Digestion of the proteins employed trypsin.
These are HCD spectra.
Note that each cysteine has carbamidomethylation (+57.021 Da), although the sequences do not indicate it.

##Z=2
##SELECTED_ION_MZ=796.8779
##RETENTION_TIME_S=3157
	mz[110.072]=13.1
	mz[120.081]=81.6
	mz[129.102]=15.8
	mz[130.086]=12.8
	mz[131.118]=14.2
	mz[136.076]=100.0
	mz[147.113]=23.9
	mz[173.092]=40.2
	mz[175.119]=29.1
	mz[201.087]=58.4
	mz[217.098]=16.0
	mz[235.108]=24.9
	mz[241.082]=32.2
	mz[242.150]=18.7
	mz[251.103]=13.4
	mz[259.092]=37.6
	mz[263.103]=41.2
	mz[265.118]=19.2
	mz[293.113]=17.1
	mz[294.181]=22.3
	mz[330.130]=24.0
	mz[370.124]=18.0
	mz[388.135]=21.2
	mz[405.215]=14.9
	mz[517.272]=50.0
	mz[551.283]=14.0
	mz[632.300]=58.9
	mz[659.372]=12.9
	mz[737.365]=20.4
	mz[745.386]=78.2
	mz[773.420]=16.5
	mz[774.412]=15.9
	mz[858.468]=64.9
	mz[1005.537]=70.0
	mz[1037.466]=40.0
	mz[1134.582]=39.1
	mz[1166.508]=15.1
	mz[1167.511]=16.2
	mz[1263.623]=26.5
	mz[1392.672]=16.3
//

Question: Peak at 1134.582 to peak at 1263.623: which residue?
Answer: Gap 129.041: glutamate (E), residue mass 129.043.

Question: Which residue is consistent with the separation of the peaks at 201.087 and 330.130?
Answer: A difference of 129.043 is observed; it matches glutamate (E), residue mass 129.043.

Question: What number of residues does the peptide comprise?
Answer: A total of 13 residues.

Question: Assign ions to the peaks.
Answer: 120.081 [imm. F] | 173.092 [a2] | 175.119 [y1] | 201.087 [b2] | 241.082 [int(EE-H2O)] | 259.092 [int(EE)] | 330.130 [b3] | 370.124 [int(EEE-H2O)] | 388.135 [int(EEE)] | 517.272 [y4] | 632.300 [y5] | 745.386 [y6] | 858.468 [y7] | 1005.537 [y8] | 1134.582 [y9] | 1263.623 [y10] | 1392.672 [y11]

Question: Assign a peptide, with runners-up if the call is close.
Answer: AEEEEFLLDNVER
ID confidence: 0.99
Likely interfering peptide: FDYEGNEWQEFK, charge 2, m/z 796.34; its peaks: 147.113 [y1] | 263.103 [b2] | 294.181 [y2] | 551.283 [y4] | 737.365 [y5] | 1037.466 [y8] | 1166.508 [y9]